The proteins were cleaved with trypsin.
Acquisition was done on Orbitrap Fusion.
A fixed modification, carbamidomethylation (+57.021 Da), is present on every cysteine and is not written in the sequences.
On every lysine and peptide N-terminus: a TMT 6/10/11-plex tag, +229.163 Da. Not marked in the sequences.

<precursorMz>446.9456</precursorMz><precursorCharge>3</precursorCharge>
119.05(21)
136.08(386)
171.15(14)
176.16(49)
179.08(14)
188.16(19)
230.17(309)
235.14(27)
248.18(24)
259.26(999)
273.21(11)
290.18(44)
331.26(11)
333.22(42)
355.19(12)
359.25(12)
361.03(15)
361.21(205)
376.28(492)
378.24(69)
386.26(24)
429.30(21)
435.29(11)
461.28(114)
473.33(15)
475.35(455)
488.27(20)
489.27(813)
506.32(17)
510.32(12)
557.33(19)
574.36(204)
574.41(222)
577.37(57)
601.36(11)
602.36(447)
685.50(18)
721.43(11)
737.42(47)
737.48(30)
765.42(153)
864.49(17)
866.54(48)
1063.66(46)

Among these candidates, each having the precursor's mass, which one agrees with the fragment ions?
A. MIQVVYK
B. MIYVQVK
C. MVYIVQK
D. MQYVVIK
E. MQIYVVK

MQIYVVK, listed as E. Tally of matched b and y ions: 4 for A, 4 for B, 2 for C, 3 for D and 9 for E.

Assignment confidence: 99%
Labelled peaks:
mz,ion
376.28,y1
475.35,y2
574.41,y3
737.48,y4
361.21,b1
489.27,b2
602.36,b3
765.42,b4
864.49,b5
359.25,y1-NH3
333.22,a1
461.28,a2
574.36,a3
737.42,a4
136.08,Imm-Y
230.17,tag ion